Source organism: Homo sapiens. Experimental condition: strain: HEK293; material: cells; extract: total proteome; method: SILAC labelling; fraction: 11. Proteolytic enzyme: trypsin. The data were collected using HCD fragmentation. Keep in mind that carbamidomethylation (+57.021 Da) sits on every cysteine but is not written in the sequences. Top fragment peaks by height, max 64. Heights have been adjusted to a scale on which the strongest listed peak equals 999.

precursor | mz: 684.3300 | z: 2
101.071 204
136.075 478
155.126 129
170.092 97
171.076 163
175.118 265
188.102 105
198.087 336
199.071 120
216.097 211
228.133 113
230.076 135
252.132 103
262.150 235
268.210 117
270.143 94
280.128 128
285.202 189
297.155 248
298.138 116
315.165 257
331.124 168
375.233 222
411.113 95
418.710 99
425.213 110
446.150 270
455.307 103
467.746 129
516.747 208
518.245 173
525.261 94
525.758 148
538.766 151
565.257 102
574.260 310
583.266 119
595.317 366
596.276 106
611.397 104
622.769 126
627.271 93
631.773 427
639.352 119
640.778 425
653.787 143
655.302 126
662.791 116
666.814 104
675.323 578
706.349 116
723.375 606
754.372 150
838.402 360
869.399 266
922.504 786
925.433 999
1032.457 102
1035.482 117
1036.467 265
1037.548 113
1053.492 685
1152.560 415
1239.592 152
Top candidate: QSVQSDQGYISR (confidence 0.99)
PTMs: none; Molecular formula: C56H90N18O22; Error: -1.7 ppm; Protein match: Interleukin-17 receptor A (IL17RA, Q96F46); Protein positions: 788-799; Protein's organism: Homo sapiens; Observed mass: 1366.645 Da
Peak assignments: 175.118: y1, 262.150: y2, 375.233: y3, 595.317: y5, 723.375: y6, 838.402: y7, 925.433: y8, 1053.492: y9, 1152.560: y10, 1239.592: y11, 216.097: b2, 315.165: b3, 706.349: y6-NH3, 1035.482: y9-H2O, 1036.467: y9-NH3, 518.245: y9-H2O^2, 198.087: b2-H2O, 199.071: b2-NH3, 297.155: b3-H2O, 298.138: b3-NH3, 425.213: b4-H2O, 627.271: b6-H2O, 101.071: a1, 188.102: a2, 675.323: parent-H2O^2, 228.133: int VQ, 331.124: int QSD, 136.075: Y immonium